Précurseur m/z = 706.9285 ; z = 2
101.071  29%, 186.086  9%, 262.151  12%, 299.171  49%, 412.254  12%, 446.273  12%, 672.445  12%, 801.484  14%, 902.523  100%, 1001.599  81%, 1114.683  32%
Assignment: LGQLVTELIALSR, almost certain
PTMs: none; Formula: C63H113N17O19; Share of listed intensity explained: 100%; Bonds covered: 7 of 12; Source protein: Sensor-like histidine kinase SenX3 (RAM_02360, A0A9R0U5W1); Protein's organism: Amycolatopsis mediterranei; Order not fixed by the main ion series: L1-Q3, A10-L11, S12-R13
Peak assignments:
  902.523 y(8)
  1001.599 y(9)
  299.171 b(3)
  1114.683 y(10)
  101.071 Q immonium
  801.484 y(7)
  446.273 y(4)
  672.445 y(6)
  262.151 y(2)
  412.254 b(4)
  186.086 internal-GQ

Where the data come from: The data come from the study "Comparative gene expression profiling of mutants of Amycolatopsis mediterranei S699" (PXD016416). The sample was sourced from Amycolatopsis mediterranei S699. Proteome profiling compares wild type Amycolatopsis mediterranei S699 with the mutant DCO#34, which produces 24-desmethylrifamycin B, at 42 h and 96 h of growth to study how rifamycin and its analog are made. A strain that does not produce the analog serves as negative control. Sample conditions: material: cells. Proteins were proteolysed with trypsin. The spectra were recorded on Q Exactive.